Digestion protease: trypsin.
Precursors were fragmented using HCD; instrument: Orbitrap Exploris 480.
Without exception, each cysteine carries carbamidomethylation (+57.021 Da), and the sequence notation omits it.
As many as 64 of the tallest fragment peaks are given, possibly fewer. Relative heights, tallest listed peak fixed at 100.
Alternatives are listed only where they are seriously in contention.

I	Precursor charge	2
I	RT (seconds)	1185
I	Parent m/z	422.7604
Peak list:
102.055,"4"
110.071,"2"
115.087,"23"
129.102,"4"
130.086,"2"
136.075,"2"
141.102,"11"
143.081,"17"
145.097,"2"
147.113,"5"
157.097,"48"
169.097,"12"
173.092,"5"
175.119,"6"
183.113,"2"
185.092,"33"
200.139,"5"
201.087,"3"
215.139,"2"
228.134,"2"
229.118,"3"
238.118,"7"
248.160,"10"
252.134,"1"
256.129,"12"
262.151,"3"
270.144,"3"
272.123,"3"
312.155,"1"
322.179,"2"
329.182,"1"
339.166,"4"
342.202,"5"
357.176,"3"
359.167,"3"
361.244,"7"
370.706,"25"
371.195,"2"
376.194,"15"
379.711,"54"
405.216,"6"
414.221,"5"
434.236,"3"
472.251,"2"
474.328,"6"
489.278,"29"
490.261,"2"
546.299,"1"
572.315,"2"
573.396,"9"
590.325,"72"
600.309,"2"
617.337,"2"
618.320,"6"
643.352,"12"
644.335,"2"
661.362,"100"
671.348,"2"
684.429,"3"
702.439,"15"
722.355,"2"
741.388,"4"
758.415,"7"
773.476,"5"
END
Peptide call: AAEVIITK
How sure: firm
PTMs: none
Formula: C38H69N9O12
Calculated mass: 843.5066 Da
Error: -0.4 ppm
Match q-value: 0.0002
Protein: Phosphate-specific transport system accessory protein PhoU (phoU, A0A2A2UH92)
Species: Streptomyces albidoflavus
Residues whose order the peaks leave open: none
Annotation: immonium E = 102.055 | a2+ = 115.087 | y1-H2O+ = 129.102 | y1-NH3+ = 130.086 | b2+ = 143.081 | y1+ = 147.113 | y2+ = 248.160 | b3+ = 272.123 | y3+ = 361.244 | b4+ = 371.195 | y4+ = 474.328 | y5+ = 573.396 | y6-H2O+ = 684.429 | y6+ = 702.439 | y7+ = 773.476